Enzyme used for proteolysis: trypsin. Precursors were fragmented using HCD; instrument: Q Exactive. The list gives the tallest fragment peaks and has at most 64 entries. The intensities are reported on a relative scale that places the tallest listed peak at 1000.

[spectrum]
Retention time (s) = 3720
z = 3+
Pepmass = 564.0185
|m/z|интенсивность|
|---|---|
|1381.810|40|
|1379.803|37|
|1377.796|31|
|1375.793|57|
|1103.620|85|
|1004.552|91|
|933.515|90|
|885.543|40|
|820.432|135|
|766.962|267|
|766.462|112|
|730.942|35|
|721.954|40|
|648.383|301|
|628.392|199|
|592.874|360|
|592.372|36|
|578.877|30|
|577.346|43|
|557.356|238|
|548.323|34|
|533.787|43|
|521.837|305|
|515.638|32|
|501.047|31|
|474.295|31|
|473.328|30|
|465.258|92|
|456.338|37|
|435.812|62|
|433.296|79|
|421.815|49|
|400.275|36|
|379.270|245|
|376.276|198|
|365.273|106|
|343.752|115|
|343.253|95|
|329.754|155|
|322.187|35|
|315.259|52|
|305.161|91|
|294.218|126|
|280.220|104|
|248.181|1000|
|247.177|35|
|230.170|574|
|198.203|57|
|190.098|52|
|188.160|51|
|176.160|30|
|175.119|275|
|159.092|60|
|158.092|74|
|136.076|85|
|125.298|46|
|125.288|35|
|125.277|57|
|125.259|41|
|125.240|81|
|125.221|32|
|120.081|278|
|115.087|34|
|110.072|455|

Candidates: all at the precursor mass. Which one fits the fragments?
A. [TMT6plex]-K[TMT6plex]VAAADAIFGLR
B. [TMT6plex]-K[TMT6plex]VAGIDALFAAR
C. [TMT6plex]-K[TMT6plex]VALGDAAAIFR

Candidate C: [TMT6plex]-K[TMT6plex]VALGDAAAIFR. Ion types: b and y; matched: 7 for A, 11 for B and 16 for C.

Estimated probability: 0.99
Assigned peaks: y1 +R (175.119) | y2 +F (322.187) | y5 +AAI (577.346) | y6 +A (648.383) | y8 +GD (820.432) | y9 +L (933.515) | y10 +A (1004.552) | y11 +V (1103.620) | b1^2 +[TMT6plex]-K[TMT6plex] (294.218) | b2^2 +V (343.752) | b3^2 +A (379.270) | b4^2 +L (435.812) | b6^2 +GD (521.837) | b7^2 +A (557.356) | b8^2 +A (592.874) | b9^2 +A (628.392) | y1-NH3 (158.092) | y2-NH3 (305.161) | imm. F (120.081) | cleaved tag (230.170)